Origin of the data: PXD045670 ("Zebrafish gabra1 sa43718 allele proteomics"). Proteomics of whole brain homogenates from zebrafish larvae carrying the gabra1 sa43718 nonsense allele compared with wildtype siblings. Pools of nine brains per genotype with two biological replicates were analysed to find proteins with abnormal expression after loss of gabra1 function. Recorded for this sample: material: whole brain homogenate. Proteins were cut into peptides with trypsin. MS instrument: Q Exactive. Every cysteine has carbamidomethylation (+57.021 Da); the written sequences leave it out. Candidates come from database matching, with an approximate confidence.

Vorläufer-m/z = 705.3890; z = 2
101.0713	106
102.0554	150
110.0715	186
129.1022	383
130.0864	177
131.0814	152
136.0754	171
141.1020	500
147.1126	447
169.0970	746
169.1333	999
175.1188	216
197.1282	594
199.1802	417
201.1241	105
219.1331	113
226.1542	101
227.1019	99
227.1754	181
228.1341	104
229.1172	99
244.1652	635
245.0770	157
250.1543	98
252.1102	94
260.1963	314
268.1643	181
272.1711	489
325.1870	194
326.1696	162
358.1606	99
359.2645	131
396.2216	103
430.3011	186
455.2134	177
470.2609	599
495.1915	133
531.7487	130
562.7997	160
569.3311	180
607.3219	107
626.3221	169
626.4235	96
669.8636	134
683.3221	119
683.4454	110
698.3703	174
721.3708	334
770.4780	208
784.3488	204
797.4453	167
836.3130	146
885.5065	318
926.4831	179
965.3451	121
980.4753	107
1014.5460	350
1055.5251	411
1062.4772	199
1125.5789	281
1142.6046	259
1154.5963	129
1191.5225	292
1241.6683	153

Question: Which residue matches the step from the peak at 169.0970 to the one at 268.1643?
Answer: Gap 99.0673: valine (V), residue mass 99.0684.

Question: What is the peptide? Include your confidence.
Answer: APVQEDSGPVAVLK
Match confidence: 0.99
Also possible: -

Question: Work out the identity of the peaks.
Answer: y1 +K 147.1126, y2 +L 260.1963, y3 +V 359.2645, y4 +A 430.3011, y6 +PV 626.4235, y7 +G 683.4454, y8 +S 770.4780, y9 +D 885.5065, y10 +E 1014.5460, y11 +Q 1142.6046, y12 +V 1241.6683, y13^2 +P 669.8636, b2 +AP 169.0970, b3 +V 268.1643, b4 +Q 396.2216, b8 784.3488, b10 +PV 980.4753, y1-H2O 129.1022, y1-NH3 130.0864, y11-NH3 1125.5789, y11-H2O^2 562.7997, b3-H2O 250.1543, a2 141.1020, int PVQ 325.1870, Imm-Q 101.0713, Imm-E 102.0554

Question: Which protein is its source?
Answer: Carboxylic ester hydrolase (ces2a, Q08BF1), residues 19 to 32.

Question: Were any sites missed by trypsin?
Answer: None.

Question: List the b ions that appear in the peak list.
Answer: b2, b3, b4, b8 and b10.

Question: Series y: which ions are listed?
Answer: y1, y2, y3, y4, y6, y7, y8, y9, y10, y11, y12 and y13.